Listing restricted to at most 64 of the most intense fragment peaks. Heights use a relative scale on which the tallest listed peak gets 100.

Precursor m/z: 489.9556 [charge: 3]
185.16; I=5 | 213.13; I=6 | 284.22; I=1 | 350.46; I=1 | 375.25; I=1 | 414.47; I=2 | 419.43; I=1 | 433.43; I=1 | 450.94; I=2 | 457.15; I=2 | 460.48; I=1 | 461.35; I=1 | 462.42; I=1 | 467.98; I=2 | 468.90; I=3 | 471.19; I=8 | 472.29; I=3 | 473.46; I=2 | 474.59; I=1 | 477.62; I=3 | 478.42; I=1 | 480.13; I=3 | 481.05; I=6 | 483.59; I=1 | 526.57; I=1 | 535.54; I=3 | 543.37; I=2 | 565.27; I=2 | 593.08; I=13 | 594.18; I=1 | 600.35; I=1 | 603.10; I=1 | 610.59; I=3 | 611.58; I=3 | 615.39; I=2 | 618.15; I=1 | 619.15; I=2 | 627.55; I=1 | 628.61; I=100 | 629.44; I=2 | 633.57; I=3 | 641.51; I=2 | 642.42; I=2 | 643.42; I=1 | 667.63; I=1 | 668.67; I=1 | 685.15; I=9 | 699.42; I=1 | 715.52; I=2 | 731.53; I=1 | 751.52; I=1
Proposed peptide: VLADELKPNLSLR, almost certain
Formula: C65H114N18O20
Calculated monoisotopic mass: 1466.8457 Da
Explained intensity: 65%
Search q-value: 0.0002
From protein: Iron-only hydrogenase,electron-transferring subunit HymB-like (CD630_34060, Q180Q4)
Location: 12-24
Residues whose order the peaks leave open: E5-L6, K7-R13
Fragment matches: a2 185.16, b2 213.13, y7(2+) 414.47, y8(2+) or y4-NH3 471.19, y9(2+) 535.54, y10(2+) 593.08, y11(2+) 628.61, y12(2+) 685.15

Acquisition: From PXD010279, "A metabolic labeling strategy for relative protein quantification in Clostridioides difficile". The origin of the sample is Clostridioides difficile 630. Conditions of this sample: strain: 630Δerm; material: cells; extract: cytosolic protein fraction; medium: brain heart infusion (BHI) complex medium; time: late exponential phase; internal standard: 15N-labelled cells grown on 15N-CDCM. The proteins underwent trypsin digestion. Precursors were fragmented using CID; instrument: LTQ Orbitrap Velos. MS2 resolution: low (0.5 m/z tolerance).